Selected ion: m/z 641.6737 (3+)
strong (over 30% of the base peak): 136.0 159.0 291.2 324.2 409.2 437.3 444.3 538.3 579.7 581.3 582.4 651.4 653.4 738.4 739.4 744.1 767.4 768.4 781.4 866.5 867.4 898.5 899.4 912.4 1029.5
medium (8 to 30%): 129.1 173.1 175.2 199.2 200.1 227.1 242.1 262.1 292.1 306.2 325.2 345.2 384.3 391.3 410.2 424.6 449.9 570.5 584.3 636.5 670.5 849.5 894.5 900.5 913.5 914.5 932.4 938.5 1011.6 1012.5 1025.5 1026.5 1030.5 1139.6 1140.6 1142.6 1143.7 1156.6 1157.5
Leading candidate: DAHLFSIGAIMWHVVAR
Confidence in the match: firm, 99%
Elemental formula: C89H135N25O21S
Monoisotopic mass: 1921.9985 Da
Intensity explained: 47%
Backbone bonds with an ion: 12 of 16
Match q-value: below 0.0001
Source protein: Signal-induced proliferation-associated 1-like protein 2 (Sipa1l2, Q80TE4)
Order not fixed by the main ion series: D1-A2, S6-I7, G8-A9, V15-A16
Labelled peaks:
324.2 b_3
767.4 y_6
581.3 y_5
898.5 y_7
744.1 y_13++
444.3 y_4
912.4 b_9
768.4 y_6 isotope
579.7 y_15+++
437.3 b_4
159.0 imm. W
899.4 y_7 isotope
291.2 y_5++
384.3 y_6++
175.2 y_1
345.2 y_3
1011.6 y_8
449.9 y_7++
570.5 y_10++
670.5 y_12++
1139.6 y_10
584.3 b_5
1012.5 y_8 isotope
1025.5 b_10
913.5 b_9 isotope
1140.6 y_10 isotope
173.1 y_3++
306.2 b_3-H2O
1156.6 b_11

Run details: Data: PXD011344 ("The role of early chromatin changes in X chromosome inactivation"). Species of origin: Mus musculus. Sample conditions: strain: TX1072 female embryonic stem cell line or derived clone; material: embryonic stem cell nuclear extract; extract: anti-FLAG immunoprecipitation, on-bead digest. Digestion protease: trypsin. Acquisition details: instrument Orbitrap Fusion, fragmentation HCD. Fragment masses are of low resolution, good to about 0.5 m/z.